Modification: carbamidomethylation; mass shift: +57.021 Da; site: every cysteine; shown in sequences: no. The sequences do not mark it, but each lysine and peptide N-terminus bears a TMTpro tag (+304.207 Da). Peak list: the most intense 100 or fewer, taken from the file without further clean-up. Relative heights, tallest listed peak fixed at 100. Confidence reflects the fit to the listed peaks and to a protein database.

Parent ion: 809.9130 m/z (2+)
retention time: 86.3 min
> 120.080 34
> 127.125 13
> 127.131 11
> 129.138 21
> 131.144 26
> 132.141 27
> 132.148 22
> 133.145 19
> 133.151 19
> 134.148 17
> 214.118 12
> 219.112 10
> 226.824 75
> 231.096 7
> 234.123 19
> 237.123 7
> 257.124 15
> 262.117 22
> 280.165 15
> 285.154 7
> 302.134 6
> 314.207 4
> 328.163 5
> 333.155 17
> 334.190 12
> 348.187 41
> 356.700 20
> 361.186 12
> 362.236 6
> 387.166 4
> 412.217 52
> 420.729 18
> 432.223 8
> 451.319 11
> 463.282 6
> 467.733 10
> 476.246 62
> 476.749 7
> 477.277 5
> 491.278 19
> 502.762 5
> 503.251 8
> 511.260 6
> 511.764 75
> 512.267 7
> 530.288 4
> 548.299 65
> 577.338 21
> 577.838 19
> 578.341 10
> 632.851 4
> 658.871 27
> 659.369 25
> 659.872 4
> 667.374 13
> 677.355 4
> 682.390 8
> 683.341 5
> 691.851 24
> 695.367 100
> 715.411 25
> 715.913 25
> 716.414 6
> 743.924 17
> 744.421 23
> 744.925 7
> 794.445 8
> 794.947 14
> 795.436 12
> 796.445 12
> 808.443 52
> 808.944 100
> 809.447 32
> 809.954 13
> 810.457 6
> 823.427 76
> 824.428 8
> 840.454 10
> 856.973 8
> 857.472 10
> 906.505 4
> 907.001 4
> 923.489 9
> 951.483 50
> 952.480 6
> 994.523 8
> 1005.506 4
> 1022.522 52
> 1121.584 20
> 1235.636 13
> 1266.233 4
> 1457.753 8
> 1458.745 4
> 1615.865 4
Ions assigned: 695.367 is b(4), 823.427 is b(5), 548.299 is b(3), 1022.522 is b(7), 951.483 is b(6), 120.080 is Imm-F, 132.141 is reporter ion, 131.144 is reporter ion, 132.148 is reporter ion, 129.138 is reporter ion, 1121.584 is b(8), 133.151 is reporter ion, 133.145 is reporter ion, 491.278 is b(2), 333.155 is int. GFQ, 134.148 is reporter ion, 667.374 is a(4), 127.125 is reporter ion, 1235.636 is b(9), 361.186 is int. VNF, 796.445 is a(5) M+1, 795.436 is a(5), 127.131 is reporter ion, 219.112 is y(2)-18, 923.489 is a(6), 824.428 is b(5) M+1, 994.523 is a(7), 432.223 is int. AVNF, 285.154 is int. AVN, 237.123 is y(2), 362.236 is b(1), 952.480 is b(6) M+1, 463.282 is a(2), 328.163 is int. QQA, 677.355 is b(4)-18, 530.288 is b(3)-18
Peptide: GEGFQQAVNFAF
Certainty: almost certain, 99%
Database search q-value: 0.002
Species: Bdellovibrio bacteriovorus
Observed mass: 1617.811 Da

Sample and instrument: Proteins were digested with trypsin. Acquisition instrument: Orbitrap Fusion Lumos.